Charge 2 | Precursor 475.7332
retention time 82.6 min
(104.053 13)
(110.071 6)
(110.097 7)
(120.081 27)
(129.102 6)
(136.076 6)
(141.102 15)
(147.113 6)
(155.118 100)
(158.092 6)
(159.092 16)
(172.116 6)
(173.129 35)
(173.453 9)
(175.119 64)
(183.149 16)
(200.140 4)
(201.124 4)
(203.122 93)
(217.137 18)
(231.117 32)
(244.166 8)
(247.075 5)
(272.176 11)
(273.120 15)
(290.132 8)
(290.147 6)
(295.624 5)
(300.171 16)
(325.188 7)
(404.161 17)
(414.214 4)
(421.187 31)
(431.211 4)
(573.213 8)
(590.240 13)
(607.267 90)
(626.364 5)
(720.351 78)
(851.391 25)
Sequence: VMIWMDR 0.99
PTMs: none; Chemical formula: C42H67N11O10S2; Calculated monoisotopic mass: 949.4514 Da; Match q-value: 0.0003; Order not fixed by the main ion series: none
Ions assigned:
(104.053 13) [M immonium]
(110.071 6) [?]
(110.097 7) [?]
(120.081 27) [?]
(129.102 6) [?]
(136.076 6) [?]
(141.102 15) [?]
(147.113 6) [?]
(155.118 100) [?]
(158.092 6) [y1-17]
(159.092 16) [W immonium]
(172.116 6) [?]
(173.129 35) [?]
(173.453 9) [?]
(175.119 64) [y1]
(183.149 16) [?]
(200.140 4) [?]
(201.124 4) [?]
(203.122 93) [a2]
(217.137 18) [?]
(231.117 32) [b2]
(244.166 8) [?]
(247.075 5) [internal-MD]
(272.176 11) [internal-IW-28]
(273.120 15) [y2-17]
(290.132 8) [?]
(290.147 6) [y2]
(295.624 5) [y4-17^2]
(300.171 16) [internal-IW]
(325.188 7) [?]
(404.161 17) [y3-17]
(414.214 4) [?]
(421.187 31) [y3]
(431.211 4) [internal-MIW]
(573.213 8) [?]
(590.240 13) [y4-17]
(607.267 90) [y4]
(626.364 5) [?]
(720.351 78) [y5]
(851.391 25) [y6]

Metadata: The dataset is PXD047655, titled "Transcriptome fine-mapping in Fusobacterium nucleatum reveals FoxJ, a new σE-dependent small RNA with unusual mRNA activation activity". Organism of origin: Fusobacterium nucleatum subsp. nucleatum ATCC 23726. Sample conditions: strain: ATCC 23726; material: cells; genome: NZ_CP028109.1. Proteins were proteolysed with trypsin. The instrument in this experiment was Orbitrap Fusion; ions were fragmented by HCD.